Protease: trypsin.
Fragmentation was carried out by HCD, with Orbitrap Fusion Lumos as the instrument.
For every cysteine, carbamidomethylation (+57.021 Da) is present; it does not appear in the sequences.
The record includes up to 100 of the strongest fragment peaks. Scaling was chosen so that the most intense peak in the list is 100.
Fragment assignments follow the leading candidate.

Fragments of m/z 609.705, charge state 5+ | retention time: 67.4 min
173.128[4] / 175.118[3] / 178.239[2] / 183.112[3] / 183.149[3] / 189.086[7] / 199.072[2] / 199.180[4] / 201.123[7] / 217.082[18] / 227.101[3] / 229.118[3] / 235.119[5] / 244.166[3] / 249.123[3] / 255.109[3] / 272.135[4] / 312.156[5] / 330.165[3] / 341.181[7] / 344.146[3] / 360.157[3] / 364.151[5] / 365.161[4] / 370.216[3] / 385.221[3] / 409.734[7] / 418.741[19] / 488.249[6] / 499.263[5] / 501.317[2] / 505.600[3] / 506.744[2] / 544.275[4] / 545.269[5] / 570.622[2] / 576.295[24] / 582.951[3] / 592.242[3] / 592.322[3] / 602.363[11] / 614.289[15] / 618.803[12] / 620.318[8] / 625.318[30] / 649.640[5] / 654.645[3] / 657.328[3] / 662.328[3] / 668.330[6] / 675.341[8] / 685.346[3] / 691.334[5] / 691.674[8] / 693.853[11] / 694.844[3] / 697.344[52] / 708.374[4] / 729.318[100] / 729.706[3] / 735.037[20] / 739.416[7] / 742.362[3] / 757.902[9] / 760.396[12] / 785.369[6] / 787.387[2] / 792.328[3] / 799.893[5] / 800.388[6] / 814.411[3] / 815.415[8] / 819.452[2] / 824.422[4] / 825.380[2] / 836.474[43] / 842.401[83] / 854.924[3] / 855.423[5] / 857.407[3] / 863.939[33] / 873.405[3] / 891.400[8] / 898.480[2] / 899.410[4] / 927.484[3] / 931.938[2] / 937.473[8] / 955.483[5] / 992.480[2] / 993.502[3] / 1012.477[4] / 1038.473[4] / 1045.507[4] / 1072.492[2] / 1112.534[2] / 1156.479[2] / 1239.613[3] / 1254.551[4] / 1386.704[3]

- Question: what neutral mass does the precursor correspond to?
  3043.489 Da, where the mass equals 5 times (m/z − 1.00728).

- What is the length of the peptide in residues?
  A total of 26 residues.

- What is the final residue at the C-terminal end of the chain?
  The residue is lysine (K).

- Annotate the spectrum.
  244.166 y2, 501.317 y4, 602.363 y5, 739.416 y6, 370.216 y6^2+, 836.474 y7, 418.741 y7^2+, 620.318 y11^2+, 1386.704 y12, 693.853 y12^2+, 757.902 y13^2+, 505.600 y13^3+, 815.415 y14^2+, 863.939 y15^2+, 576.295 y15^3+, 937.473 y16^2+, 625.318 y16^3+, 668.330 y17^3+, 1045.507 y18^2+, 697.344 y18^3+, 735.037 y19^3+, 272.135 b2, 385.221 b3, 499.263 b4, 614.289 b5, 729.318 b6, 365.161 b6^2+, 842.401 b7, 955.483 b8, 819.452 y7-17, 409.734 y7-18^2+, 685.346 y12-17^2+, 854.924 y15-18^2+, 855.423 y15-17^2+, 255.109 b2-17, 825.380 b7-17, 814.411 a7, 927.484 a8, 173.128 int IS-28, 183.112 int IS-18, 189.086 int SE-28, 199.072 int SE-18, 201.123 int IS, 217.082 int SE, 229.118 int DL, 235.119 int PH, 312.156 int ISE-18, 330.165 int ISE, 341.181 int PDK, 344.146 int DDL, 360.157 int FPD, 364.151 int SEF, 488.249 int FPDK, 545.269 int PDKFG

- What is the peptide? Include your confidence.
  1) DRINDDLISEFPDKFGSCVPHTTRPK (0.99)

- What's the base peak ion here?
  mz=729.318; ion=b6; description=the first 6 residues (DRINDD), charge 1+